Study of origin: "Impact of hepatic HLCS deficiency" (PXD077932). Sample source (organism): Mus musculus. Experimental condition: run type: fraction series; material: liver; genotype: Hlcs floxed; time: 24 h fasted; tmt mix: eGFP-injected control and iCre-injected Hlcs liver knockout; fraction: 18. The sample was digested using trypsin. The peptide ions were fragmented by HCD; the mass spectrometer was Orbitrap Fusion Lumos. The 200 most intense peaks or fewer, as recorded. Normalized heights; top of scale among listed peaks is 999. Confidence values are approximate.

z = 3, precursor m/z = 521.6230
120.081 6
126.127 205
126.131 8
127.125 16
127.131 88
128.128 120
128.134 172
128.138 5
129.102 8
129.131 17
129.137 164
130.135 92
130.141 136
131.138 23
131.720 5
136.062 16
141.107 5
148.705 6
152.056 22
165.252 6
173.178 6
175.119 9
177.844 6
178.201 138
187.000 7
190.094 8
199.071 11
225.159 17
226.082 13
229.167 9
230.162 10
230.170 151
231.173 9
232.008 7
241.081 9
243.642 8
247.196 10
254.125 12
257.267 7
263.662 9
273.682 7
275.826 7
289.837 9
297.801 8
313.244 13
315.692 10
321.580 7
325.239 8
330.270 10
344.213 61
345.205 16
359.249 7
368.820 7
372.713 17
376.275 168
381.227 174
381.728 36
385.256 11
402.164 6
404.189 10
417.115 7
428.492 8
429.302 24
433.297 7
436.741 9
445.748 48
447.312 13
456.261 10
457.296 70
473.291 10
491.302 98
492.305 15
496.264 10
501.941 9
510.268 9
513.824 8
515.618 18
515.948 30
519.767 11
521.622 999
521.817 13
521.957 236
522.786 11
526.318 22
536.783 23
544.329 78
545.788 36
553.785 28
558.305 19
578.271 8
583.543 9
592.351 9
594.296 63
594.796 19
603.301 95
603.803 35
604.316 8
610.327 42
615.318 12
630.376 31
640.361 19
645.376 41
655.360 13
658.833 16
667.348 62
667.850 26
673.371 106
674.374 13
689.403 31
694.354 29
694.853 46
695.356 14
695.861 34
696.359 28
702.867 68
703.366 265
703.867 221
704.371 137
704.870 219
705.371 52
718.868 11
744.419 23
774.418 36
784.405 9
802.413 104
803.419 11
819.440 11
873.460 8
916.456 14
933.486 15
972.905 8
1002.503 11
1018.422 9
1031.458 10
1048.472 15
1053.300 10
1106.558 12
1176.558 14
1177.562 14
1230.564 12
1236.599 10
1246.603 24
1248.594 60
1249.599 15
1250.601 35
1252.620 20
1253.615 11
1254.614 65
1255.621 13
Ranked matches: {"(+229.16)-NLSEENRDK(+229.16)": "confident"}
Calculated mass: 1561.8466 Da | Mass error: +0.4 ppm | Cleavages seen: 8 of 8 | Residues whose order the peaks leave open: none
Fragment ions: 126.127 -> reporter, 126.131 -> reporter, 127.125 -> reporter, 127.131 -> reporter, 128.128 -> reporter, 128.134 -> reporter, 128.138 -> reporter, 129.131 -> reporter, 129.137 -> reporter, 130.135 -> reporter, 130.141 -> reporter, 131.138 -> reporter, 230.170 -> intact tag, 231.173 -> intact tag iso1, 315.692 -> y3-NH3++, 344.213 -> b1, 359.249 -> y1-NH3, 372.713 -> y4-NH3++, 376.275 -> y1, 381.227 -> y4++, 381.728 -> y4++ iso1, 429.302 -> a2, 436.741 -> y5-H2O++, 445.748 -> y5++, 457.296 -> b2, 473.291 -> y2-H2O, 491.302 -> y2, 492.305 -> y2 iso1, 510.268 -> y6++, 515.618 -> parent-H2O+++, 515.948 -> parent-NH3+++, 521.622 -> parent+++, 521.957 -> parent+++ iso1, 526.318 -> b3-H2O, 536.783 -> b7++, 544.329 -> b3, 553.785 -> y7++, 594.296 -> b8++, 594.796 -> b8++ iso1, 610.327 -> y8++, 630.376 -> y3-NH3, 645.376 -> a4, 655.360 -> b4-H2O, 673.371 -> b4, 674.374 -> b4 iso1, 744.419 -> y4-NH3, 774.418 -> a5, 784.405 -> b5-H2O, 802.413 -> b5, 803.419 -> b5 iso1, 873.460 -> y5-NH3, 916.456 -> b6, 1002.503 -> y6-NH3, 1106.558 -> y7